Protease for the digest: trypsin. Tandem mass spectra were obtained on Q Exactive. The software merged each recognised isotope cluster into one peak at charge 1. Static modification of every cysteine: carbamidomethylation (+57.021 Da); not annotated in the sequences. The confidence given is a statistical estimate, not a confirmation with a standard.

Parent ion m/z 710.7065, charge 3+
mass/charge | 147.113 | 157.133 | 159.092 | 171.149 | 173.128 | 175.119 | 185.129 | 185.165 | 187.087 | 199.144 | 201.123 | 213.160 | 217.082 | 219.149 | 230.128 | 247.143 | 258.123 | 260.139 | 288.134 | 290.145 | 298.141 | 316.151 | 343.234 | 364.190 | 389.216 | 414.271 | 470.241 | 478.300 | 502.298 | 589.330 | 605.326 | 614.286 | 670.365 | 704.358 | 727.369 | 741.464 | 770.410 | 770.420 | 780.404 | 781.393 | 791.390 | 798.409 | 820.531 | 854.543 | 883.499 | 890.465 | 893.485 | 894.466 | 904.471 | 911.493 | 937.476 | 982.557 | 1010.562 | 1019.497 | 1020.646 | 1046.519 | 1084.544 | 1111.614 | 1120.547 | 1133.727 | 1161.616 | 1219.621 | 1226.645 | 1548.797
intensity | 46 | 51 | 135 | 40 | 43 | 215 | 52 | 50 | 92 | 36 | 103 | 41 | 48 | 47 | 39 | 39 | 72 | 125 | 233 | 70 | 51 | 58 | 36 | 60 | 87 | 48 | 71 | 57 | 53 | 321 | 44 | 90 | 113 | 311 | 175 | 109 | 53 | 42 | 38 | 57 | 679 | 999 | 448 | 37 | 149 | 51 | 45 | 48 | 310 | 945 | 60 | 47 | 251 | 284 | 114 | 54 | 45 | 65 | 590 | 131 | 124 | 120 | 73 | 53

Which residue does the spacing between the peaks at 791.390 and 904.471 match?
The residue matching the gap of 113.081 is leucine or isoleucine (L/I), residue mass 113.084.

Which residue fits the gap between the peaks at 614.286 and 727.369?
Gap: 113.083 | Match: leucine or isoleucine (L/I) | Residue mass: 113.084

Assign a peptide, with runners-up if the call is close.
QREEALALVTDLSDSLVDR - very strong, 99%

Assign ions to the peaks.
157.133 = internal AL-CO | 173.128 = internal VT-CO | 175.119 = y1 | 185.129 = internal AL | 185.165 = internal LV-CO | 201.123 = internal VT | 213.160 = internal LV | 217.082 = internal TD | 290.145 = y2 | 298.141 = internal VTD-H2O | 316.151 = internal VTD | 364.190 = b6++ | 389.216 = y3 | 502.298 = y4 | 589.330 = y5 | 614.286 = b5 | 670.365 = b12++ | 704.358 = y6 | 727.369 = b6 | 770.420 = a7 | 780.404 = b7-H2O | 781.393 = b7-NH3 | 791.390 = y7 | 798.409 = b7 | 883.499 = a8 | 893.485 = b8-H2O | 894.466 = b8-NH3 | 904.471 = y8 | 911.493 = b8 | 1010.562 = b9 | 1019.497 = y9 | 1111.614 = b10 | 1120.547 = y10 | 1219.621 = y11 | 1226.645 = b11